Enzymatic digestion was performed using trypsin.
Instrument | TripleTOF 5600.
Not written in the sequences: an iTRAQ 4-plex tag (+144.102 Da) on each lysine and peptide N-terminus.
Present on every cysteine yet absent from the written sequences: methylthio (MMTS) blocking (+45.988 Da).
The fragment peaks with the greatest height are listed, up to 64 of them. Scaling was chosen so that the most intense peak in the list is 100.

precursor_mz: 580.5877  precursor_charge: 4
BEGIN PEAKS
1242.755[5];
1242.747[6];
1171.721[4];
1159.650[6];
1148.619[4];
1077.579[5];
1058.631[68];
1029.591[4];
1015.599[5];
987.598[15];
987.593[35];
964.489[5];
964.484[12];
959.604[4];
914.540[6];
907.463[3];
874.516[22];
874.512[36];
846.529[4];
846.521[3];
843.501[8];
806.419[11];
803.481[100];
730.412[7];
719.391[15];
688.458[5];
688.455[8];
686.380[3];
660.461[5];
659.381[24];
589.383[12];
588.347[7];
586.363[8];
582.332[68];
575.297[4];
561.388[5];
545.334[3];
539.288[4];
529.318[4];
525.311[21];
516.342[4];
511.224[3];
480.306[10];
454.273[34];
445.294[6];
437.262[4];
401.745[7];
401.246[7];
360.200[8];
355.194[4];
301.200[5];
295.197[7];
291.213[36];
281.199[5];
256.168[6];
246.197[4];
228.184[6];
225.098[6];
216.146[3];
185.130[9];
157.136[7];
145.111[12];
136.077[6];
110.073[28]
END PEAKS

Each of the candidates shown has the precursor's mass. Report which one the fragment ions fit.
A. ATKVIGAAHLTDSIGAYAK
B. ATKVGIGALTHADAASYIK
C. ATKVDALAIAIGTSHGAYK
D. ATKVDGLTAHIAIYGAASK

Answer: C, ATKVDALAIAIGTSHGAYK. Matches (b and y ions) = 6 for A, 5 for B, 23 for C and 7 for D.

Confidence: 99%
Peaks accounted for: {"291.213": "y1", "454.273": "y2", "525.311": "y3", "582.332": "y4", "719.391": "y5", "360.200": "y5 2+", "806.419": "y6", "907.463": "y7", "964.489": "y8", "1077.579": "y9", "539.288": "y9 2+", "1148.619": "y10", "216.146": "b1", "589.383": "b3", "295.197": "b3 2+", "688.458": "b4", "803.481": "b5", "874.516": "b6", "987.598": "b7", "1058.631": "b8", "1171.721": "b9", "586.363": "b9 2+", "1242.755": "b10", "561.388": "a3", "660.461": "a4", "846.521": "a6", "959.604": "a7", "225.098": "internal SH", "110.073": "Imm-H", "136.077": "Imm-Y"}